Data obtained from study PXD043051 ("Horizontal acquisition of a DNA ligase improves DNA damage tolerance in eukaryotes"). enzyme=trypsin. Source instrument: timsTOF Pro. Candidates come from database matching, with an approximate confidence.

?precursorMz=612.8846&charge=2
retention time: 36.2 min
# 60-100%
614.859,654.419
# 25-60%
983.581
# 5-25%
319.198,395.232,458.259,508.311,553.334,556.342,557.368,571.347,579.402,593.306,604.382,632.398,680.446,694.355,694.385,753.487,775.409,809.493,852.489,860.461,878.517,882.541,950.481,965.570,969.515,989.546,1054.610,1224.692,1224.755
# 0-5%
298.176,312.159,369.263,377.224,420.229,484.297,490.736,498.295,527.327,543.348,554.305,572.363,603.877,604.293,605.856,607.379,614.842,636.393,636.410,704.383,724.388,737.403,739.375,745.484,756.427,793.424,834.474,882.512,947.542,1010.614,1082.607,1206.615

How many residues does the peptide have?
Number of residues: 11.

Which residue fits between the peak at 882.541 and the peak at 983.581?
The two peaks differ by 101.040; this matches threonine (T), residue mass 101.048.

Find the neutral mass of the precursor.
From (m/z − 1.00728) × 2 we get 1223.755 Da.

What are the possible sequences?
LKTEVPPSLIK (prob. 99%)

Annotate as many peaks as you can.
m/z 654.419: y6
m/z 983.581: y9
m/z 556.342: y10 2+
m/z 1224.755: precursor
m/z 753.487: y7
m/z 571.347: b5
m/z 965.570: b9
m/z 319.198: y6-NH3 2+
m/z 508.311: internal PPSLI
m/z 882.541: y8
m/z 557.368: y5
m/z 553.334: b5-H2O
m/z 458.259: internal KTEV
m/z 395.232: internal PPSL
m/z 604.382: precursor-H2O 2+ M+1
m/z 852.489: b8
m/z 603.877: precursor-H2O 2+
m/z 298.176: internal PSL
m/z 636.410: y6-H2O
m/z 834.474: b8-H2O
m/z 543.348: a5